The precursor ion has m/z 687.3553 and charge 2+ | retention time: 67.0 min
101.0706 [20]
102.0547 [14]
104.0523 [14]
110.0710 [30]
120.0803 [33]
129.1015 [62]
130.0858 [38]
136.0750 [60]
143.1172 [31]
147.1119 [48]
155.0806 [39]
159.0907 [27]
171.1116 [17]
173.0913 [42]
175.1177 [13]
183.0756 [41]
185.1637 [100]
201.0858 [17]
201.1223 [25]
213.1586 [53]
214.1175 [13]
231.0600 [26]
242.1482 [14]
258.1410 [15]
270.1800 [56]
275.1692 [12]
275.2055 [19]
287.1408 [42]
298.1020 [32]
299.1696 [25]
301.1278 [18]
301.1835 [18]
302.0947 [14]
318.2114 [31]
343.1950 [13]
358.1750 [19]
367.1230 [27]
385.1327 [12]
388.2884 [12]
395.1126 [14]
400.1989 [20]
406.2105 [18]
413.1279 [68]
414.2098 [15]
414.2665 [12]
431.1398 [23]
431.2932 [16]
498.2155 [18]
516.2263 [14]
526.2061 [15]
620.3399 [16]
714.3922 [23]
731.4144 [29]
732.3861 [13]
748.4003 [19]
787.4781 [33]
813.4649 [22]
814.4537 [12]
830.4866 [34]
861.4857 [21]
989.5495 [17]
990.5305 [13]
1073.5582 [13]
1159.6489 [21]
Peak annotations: 147.11 -> y1 | 318.21 -> y2 | 431.29 -> y3 | 731.41 -> y5 | 830.49 -> y6 | 201.09 -> b2 | 431.14 -> b4 | 129.10 -> y1-H2O | 130.09 -> y1-NH3 | 301.18 -> y2-NH3 | 414.27 -> y3-NH3 | 714.39 -> y5-NH3 | 183.08 -> b2-H2O | 298.10 -> b3-H2O | 413.13 -> b4-H2O | 526.21 -> b5-H2O | 102.05 -> a1 | 173.09 -> a2 | 302.09 -> int(ADD) | 414.21 -> int(NWL) | 159.09 -> immonium W
Match: EADDIVNWLK(+43.01)K
Reliability: 90%
Could also be: none
Modified residues: carbamylation on K10; Formula: C61H96N16O20; Intensity explained: 37%; Backbone bonds with an ion: 7 of 10; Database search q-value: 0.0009; Stretches of unproven order: E1-A2, N7-W8

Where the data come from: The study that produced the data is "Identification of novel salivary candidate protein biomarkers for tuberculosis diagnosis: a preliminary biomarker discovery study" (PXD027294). Sample origin: Homo sapiens. Conditions of this sample: material: saliva. The proteins were cleaved with trypsin. Fragmentation: HCD; instrument: Q Exactive.